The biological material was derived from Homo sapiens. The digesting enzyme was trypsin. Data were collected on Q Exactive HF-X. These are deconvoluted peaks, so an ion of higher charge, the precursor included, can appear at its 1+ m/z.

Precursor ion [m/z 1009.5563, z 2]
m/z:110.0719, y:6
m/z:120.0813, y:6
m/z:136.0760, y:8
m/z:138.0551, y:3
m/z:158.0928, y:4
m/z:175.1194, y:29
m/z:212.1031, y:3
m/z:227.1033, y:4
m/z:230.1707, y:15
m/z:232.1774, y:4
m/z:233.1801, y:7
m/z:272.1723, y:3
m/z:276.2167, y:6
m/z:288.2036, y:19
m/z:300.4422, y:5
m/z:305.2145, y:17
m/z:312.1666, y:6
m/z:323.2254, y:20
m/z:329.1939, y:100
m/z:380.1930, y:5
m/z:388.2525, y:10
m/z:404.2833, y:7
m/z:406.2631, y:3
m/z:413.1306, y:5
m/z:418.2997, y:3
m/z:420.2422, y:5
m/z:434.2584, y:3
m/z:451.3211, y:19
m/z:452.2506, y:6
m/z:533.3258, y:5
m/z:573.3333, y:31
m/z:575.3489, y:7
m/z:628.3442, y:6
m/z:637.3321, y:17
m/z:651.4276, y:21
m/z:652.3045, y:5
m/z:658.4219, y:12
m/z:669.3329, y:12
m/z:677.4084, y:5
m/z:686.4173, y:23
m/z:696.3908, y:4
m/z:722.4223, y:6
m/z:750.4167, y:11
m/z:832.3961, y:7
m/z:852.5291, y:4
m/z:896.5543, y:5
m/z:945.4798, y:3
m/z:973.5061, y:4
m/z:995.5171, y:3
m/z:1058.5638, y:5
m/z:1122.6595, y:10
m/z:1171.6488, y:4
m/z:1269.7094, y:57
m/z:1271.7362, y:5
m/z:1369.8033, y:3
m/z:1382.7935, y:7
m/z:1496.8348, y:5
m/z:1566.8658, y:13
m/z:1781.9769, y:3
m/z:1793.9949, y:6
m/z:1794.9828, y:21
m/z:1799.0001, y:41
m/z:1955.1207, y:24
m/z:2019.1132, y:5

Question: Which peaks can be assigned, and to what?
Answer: 329.1939 is y(3)+, 573.3333 is b(3)-CH4SO+, 175.1194 is y(1)+, 686.4173 is b(4)-CH4SO+, 305.2145 is tag ion, 637.3321 is b(3)+, 1566.8658 is y(14)+, 669.3329 is y(6)+, 750.4167 is b(4)+, 136.0760 is immonium Y, 832.3961 is y(7)+, 452.2506 is b(1)+, 312.1666 is y(3)-NH3+, 722.4223 is a(4)+, 896.5543 is b(6)-CH4SO+, 1058.5638 is y(9)+, 652.3045 is y(6)-NH3+, 1171.6488 is y(10)+, 158.0928 is y(1)-NH3+, 945.4798 is y(8)+, 272.1723 is y(2)+

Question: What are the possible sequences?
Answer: [TMTpro]-M[Oxidation]ANIPLLLYPQDGPR [0.99]

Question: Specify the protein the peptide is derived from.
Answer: Prosaposin (PSAP, P07602), residues 172 to 186.

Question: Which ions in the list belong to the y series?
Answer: y1, y2, y3, y6, y7, y8, y9, y10 and y14.

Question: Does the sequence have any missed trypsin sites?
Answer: No.

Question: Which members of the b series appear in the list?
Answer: b1, b3 and b4.